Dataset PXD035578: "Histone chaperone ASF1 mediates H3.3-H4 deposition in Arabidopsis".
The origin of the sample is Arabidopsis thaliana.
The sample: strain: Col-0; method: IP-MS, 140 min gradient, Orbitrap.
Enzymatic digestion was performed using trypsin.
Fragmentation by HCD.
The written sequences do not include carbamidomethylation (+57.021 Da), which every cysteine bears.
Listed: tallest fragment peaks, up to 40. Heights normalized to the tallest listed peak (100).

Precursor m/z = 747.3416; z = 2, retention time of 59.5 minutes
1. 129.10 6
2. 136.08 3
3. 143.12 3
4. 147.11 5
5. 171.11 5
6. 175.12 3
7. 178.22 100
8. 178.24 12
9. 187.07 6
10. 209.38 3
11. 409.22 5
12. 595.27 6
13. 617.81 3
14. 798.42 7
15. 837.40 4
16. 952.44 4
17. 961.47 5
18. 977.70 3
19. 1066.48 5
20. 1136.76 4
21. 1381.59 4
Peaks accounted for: y1-H2O 129.10 | a2 143.12 | y1 147.11 | b2 171.11 | y3 409.22 | y5 595.27 | y7 837.40 | y8 952.44 | y9 1066.48
Candidate: IGEQNDELGEFDK [very high, 99%]
Modified residues: none; Theoretical neutral mass: 1492.6682 Da; Backbone bonds with an ion: 7 of 12; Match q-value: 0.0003; Neutral mass: 1492.669 Da